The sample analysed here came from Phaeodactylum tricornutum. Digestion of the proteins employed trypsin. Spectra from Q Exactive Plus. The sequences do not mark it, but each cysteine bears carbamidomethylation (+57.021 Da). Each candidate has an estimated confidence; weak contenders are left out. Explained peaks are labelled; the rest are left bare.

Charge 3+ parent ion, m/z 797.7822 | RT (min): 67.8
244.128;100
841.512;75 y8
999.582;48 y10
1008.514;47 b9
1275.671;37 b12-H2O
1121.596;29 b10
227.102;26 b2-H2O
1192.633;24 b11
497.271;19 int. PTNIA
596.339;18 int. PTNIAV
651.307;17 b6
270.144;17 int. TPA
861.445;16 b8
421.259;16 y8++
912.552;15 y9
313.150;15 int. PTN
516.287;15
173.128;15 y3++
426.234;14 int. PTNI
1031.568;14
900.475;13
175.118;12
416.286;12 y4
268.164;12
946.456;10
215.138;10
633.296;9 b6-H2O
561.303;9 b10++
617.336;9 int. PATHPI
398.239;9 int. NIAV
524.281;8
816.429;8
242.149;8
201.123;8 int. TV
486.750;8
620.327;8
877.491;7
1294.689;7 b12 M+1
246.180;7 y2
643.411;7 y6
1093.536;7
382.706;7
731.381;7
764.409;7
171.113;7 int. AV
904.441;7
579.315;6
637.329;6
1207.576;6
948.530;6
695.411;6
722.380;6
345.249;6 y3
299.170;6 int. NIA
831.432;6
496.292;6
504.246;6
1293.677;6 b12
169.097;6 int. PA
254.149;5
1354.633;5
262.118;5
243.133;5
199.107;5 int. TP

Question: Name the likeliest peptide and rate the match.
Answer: (ac)-TTPATHPIFLATVSAPTNIAVVK (99%)

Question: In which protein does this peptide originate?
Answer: Diphosphomevalonate decarboxylase (PTTT1_LOCUS6093, A0A8J9SP24), residues 2 to 24.

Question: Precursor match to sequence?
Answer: Referenced to the computed m/z of 797.7809, the error is +1.6 ppm.

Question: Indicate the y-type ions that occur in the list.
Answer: y2, y3, y4, y6, y8, y9 and y10.